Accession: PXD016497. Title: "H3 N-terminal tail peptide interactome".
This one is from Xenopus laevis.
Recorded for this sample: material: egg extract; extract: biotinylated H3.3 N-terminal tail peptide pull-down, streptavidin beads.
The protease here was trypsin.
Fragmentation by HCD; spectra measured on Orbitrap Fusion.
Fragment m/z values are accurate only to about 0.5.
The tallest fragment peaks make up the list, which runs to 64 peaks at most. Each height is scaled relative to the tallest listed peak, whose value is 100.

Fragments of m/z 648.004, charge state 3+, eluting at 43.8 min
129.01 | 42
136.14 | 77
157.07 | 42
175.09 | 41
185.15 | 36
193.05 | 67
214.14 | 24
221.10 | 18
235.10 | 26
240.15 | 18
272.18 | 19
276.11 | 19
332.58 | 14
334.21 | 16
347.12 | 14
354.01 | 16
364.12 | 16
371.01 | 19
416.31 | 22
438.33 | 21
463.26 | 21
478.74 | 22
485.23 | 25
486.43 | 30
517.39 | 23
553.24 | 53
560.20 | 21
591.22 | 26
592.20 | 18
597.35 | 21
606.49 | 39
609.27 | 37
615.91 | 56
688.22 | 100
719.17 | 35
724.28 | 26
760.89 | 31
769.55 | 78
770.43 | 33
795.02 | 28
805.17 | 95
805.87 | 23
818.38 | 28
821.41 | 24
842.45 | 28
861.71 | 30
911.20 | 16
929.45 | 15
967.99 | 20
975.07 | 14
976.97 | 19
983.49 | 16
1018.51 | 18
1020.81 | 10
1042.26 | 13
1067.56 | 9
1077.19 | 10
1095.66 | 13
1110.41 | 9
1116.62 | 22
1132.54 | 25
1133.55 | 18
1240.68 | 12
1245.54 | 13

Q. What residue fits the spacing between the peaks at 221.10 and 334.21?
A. A residue mass of 113.08, that of leucine or isoleucine (L/I), matches the observed gap of 113.11.

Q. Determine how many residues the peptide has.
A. 16 residues.

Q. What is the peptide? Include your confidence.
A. GYIAYELNSLQHHQLR
How sure: firm

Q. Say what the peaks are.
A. 688.22 y11^2, 805.17 y13^2, 769.55 y12^2, 136.14 Imm-Y, 193.05 a2, 553.24 y4, 157.07 y1-H2O, 175.09 y1, 861.71 y14^2, 818.38 y6, 1132.54 y9, 416.31 y3, 1018.51 y8, 1133.55 y9 isotope, 221.10 b2, 334.21 b3, 1245.54 y10

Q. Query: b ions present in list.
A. b2 and b3.

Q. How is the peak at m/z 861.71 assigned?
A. Peak m/z 861.71 -> y14^2: the last 14 residues (IAYELNSLQHHQLR), charge 2+.

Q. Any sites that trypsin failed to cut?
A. No site was missed.